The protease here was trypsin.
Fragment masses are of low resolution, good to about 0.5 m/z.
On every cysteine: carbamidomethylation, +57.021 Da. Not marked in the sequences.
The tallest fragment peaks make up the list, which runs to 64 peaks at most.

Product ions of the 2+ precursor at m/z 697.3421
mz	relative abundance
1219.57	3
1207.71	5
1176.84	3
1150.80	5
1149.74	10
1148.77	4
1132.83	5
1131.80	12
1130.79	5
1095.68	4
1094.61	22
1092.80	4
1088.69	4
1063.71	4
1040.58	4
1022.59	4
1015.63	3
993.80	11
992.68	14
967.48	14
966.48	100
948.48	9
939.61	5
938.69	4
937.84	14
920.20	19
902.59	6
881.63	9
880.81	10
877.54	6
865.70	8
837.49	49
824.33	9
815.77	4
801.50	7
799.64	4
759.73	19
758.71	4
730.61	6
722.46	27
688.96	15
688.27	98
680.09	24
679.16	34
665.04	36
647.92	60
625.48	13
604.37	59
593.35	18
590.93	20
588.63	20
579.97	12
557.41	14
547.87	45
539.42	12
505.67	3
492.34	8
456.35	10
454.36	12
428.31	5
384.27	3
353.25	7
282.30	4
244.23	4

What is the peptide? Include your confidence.
VSLKEDETWMR (prob. 99%)

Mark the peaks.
{"282.30": "b3-H2O", "428.31": "b4", "492.34": "y3", "539.42": "b5-H2O", "547.87": "y8(2+)", "557.41": "b5", "593.35": "y4", "604.37": "y9(2+)", "647.92": "y10(2+)", "688.27": "precursor-H2O(2+)", "722.46": "y5", "801.50": "b7", "837.49": "y6", "902.59": "b8", "948.48": "y7-H2O", "966.48": "y7", "967.48": "y7 13C", "1088.69": "b9", "1094.61": "y8", "1095.68": "y8 13C", "1207.71": "y9", "1219.57": "b10"}

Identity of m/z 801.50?
The peak at m/z 801.50 is the ion b7, which here means the first 7 residues (VSLKEDE), charge 1+.

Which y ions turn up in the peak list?
y3, y4, y5, y6, y7, y8, y9 and y10.